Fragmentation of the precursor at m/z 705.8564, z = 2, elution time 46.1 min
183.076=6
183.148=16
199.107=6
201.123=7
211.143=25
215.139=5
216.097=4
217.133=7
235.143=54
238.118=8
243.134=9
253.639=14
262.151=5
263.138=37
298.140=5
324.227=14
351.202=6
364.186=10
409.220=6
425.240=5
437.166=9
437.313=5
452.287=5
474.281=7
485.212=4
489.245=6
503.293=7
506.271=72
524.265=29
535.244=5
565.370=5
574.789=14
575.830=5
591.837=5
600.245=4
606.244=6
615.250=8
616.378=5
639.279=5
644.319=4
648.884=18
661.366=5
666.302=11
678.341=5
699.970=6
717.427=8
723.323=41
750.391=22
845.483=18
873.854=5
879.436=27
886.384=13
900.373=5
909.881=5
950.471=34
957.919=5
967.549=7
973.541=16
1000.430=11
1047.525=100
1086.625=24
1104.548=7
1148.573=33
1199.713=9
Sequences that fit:
#1 YVTPAEFELWR (99%)
Modified residues: none; Chemical formula: C68H95N15O18; Share of listed intensity explained: 45%; Bond coverage: 6 of 10; Source protein: Lipoyl synthase, mitochondrial (CTHT_0014790, G0S1T9); Protein's organism: Chaetomium thermophilum; Neutral mass: 1409.698 Da
Interpreted peaks: 199.11: int TP; 201.12: int VT; 215.14: int EL-CO; 235.14: a2; 243.13: int EL; 263.14: b2; 298.14: int PAE; 364.19: b3; 474.28: y3; 524.27: y8(2+); 574.79: y9(2+); 750.39: y5; 879.44: y6; 950.47: y7; 1047.53: y8; 1148.57: y9
Another precursor seems to contribute: IPILQQTLSQLR [z=2] - 211.14: b2; 324.23: b3; 437.31: b4; 503.29: y4; 565.37: b5; 616.38: y5; 717.43: y6; 845.48: y7; 973.54: y8; 1086.63: y9; 1199.71: y10

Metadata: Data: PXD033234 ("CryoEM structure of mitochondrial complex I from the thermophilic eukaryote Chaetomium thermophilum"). The sample material stems from Thermochaetoides thermophila. Conditions of this sample: material: purified mitochondrial complex I. Enzymatic digestion was performed using trypsin. MS2 spectra: HCD, acquired on Orbitrap Fusion Lumos.